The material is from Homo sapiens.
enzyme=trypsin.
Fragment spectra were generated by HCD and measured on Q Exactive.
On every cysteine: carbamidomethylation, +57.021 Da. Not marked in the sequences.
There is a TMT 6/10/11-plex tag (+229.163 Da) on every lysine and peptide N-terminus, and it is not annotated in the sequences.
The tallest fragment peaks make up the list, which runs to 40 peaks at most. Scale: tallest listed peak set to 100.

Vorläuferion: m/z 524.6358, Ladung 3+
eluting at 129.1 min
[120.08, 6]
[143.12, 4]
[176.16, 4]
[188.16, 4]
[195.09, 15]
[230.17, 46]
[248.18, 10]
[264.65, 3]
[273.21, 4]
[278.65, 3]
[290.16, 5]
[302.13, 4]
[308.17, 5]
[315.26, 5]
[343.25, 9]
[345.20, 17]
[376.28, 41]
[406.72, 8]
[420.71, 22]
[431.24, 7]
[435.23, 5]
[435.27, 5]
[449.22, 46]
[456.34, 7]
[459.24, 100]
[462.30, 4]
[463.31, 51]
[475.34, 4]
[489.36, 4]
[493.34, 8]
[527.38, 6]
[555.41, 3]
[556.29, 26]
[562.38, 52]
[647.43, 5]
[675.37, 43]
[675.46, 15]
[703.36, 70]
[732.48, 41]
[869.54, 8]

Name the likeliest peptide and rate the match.
DNPFHGIVSK (0.99)

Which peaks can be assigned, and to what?
Imm-F 120.08, HG internal 195.09, tag ion 230.17, HGI internal 308.17, b1 345.20, y1 376.28, b5²⁺ 420.71, a2 431.24, y6²⁺ 435.27, b6²⁺ 449.22, b2 459.24, y2 463.31, b3 556.29, y3 562.38, a4 675.37, y4 675.46, b4 703.36, y5 732.48, y6 869.54